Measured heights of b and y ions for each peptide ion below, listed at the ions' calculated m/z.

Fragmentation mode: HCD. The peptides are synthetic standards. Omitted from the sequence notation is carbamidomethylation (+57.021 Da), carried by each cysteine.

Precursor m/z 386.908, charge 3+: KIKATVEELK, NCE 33
789.44[18] (y7)
718.40[9] (y6)
617.35[14] (y5)
518.28[36] (y4)
515.81[5] (y9^2)
459.27[6] (y8^2)
389.24[16] (y3)
260.20[50] (y2)
242.19[22] (b2)
147.11[100] (y1)

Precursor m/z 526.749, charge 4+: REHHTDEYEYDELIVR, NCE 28
1197.49[3] (b9)
1068.45[2] (b8)
907.49[5] (y7)
905.39[6] (b7)
859.36[3] (b13^2)
802.82[37] (b12^2)
776.34[6] (b6)
744.43[23] (y6)
738.29[55] (b11^2)
680.78[15] (b10^2)
661.32[3] (b5)
629.40[27] (y5)
599.25[100] (b9^2)
560.27[7] (b4)
534.73[34] (b8^2)
500.36[44] (y4)
453.20[32] (b7^2)
423.21[6] (b3)
388.68[9] (b6^2)
387.27[70] (y3)
286.15[3] (b2)
280.64[1] (b4^2)
274.19[32] (y2)
250.68[3] (y4^2)
194.14[3] (y3^2)
175.12[15] (y1)

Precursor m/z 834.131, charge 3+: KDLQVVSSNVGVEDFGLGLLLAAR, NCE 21
1430.80[6] (y14)
1274.71[17] (y12)
1226.67[8] (b12)
1145.67[16] (y11)
1128.12[5] (b22^2)
1127.61[7] (b11)
1092.60[12] (b21^2)
1070.58[10] (b10)
1036.06[14] (b20^2)
1030.64[15] (y10)
979.52[19] (b19^2)
971.52[9] (b9)
959.03[3] (y19^2)
922.97[13] (b18^2)
909.49[8] (y18^2)
894.46[36] (b17^2)
883.57[57] (y9)
837.92[24] (b16^2)
826.55[18] (y8)
809.41[21] (b15^2)
770.44[3] (b7)
765.44[3] (y15^2)
735.88[28] (b14^2)
715.90[6] (y14^2)
713.47[100] (y7)
683.41[16] (b6)
678.36[15] (b13^2)
656.45[20] (y6)
637.86[5] (y12^2)
613.84[14] (b12^2)
584.34[10] (b5)
573.34[2] (y11^2)
564.31[7] (b11^2)
543.36[33] (y5)
535.80[5] (b10^2)
515.82[8] (y10^2)
486.26[3] (b9^2)
485.27[2] (b4)
430.28[35] (y4)
413.78[3] (y8^2)
317.19[30] (y3)
246.16[19] (y2)
175.12[7] (y1)

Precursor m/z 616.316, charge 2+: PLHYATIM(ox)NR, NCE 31
1134.57[2] (y9)
1021.49[13] (y8)
884.43[60] (y7)
721.37[49] (y6)
650.33[23] (y5)
582.30[5] (b5)
567.79[10] (y9^2)
549.28[4] (y4)
511.25[100] (y8^2)
436.20[3] (y3)
348.20[30] (b3)
289.16[1] (y2)
211.14[4] (b2)
175.12[6] (y1)

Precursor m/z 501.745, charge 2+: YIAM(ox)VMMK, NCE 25
839.42[11] (y7)
726.33[100] (y6)
725.34[1] (b6)
655.30[5] (y5)
594.30[1] (b5)
508.26[3] (y4)
495.23[1] (b4)
420.21[4] (y7^2)
409.19[3] (y3)
363.67[1] (y6^2)
348.19[2] (b3)
278.15[5] (y2)
277.15[20] (b2)
147.11[9] (y1)

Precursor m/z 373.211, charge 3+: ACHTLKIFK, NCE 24
886.55[1] (y7)
824.44[4] (b7)
749.49[19] (y6)
711.36[6] (b6)
648.44[8] (y5)
583.27[12] (b5)
535.36[19] (y4)
523.79[100] (y8^2)
486.26[8] (b8^2)
470.18[18] (b4)
443.78[78] (y7^2)
412.73[12] (b7^2)
407.27[32] (y3)
375.25[10] (y6^2)
369.13[12] (b3)
356.18[7] (b6^2)
324.73[5] (y5^2)
294.18[43] (y2)
292.14[1] (b5^2)
268.18[6] (y4^2)
235.59[2] (b4^2)
232.08[16] (b2)
204.14[4] (y3^2)
185.07[1] (b3^2)
147.11[30] (y1)

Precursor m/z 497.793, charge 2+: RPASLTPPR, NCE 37
838.48[100] (y8)
820.47[13] (b8)
741.43[29] (y7)
723.41[3] (b7)
670.39[26] (y6)
626.36[74] (b6)
583.36[13] (y5)
525.31[16] (b5)
470.27[16] (y4)
419.74[12] (y8^2)
412.23[9] (b4)
410.74[4] (b8^2)
369.22[35] (y3)
362.21[2] (b7^2)
325.20[3] (b3)
313.68[5] (b6^2)
272.17[8] (y2)
254.16[5] (b2)
206.62[1] (b4^2)
175.12[41] (y1)